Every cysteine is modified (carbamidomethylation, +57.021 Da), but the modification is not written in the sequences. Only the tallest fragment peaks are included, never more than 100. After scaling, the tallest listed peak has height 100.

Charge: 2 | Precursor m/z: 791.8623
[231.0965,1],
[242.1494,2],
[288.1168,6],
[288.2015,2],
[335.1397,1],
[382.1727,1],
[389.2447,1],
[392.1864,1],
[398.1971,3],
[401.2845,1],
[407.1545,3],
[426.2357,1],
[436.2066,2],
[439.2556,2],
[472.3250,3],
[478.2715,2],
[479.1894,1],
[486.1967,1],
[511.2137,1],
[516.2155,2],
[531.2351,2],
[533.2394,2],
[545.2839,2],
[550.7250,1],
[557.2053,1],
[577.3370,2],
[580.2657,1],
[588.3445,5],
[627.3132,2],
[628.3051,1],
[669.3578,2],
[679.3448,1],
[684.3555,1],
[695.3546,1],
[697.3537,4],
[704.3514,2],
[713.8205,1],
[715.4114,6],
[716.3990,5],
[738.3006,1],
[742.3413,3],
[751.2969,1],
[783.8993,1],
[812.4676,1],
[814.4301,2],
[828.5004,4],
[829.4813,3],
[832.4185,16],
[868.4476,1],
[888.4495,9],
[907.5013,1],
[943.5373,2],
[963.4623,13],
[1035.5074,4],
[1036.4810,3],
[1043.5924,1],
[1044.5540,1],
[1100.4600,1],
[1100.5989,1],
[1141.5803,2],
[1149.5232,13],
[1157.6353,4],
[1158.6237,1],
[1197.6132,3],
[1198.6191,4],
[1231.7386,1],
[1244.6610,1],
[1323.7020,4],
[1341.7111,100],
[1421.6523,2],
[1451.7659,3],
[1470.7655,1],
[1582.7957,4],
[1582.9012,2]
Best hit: AASGFN[Deamidated]AMEDAQTLR
Match probability: 65%
Peak assignments:
288.20  y2
389.24  y3
588.34  y5
832.42  y7
963.46  y8
1149.52  y10
751.30  b8

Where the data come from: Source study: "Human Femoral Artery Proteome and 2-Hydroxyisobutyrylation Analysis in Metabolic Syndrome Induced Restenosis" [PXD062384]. The analysed material came from Homo sapiens. Peptides were produced with trypsin as the protease. The measurements were made on timsTOF Pro. The software merged each recognised isotope cluster into one peak at charge 1.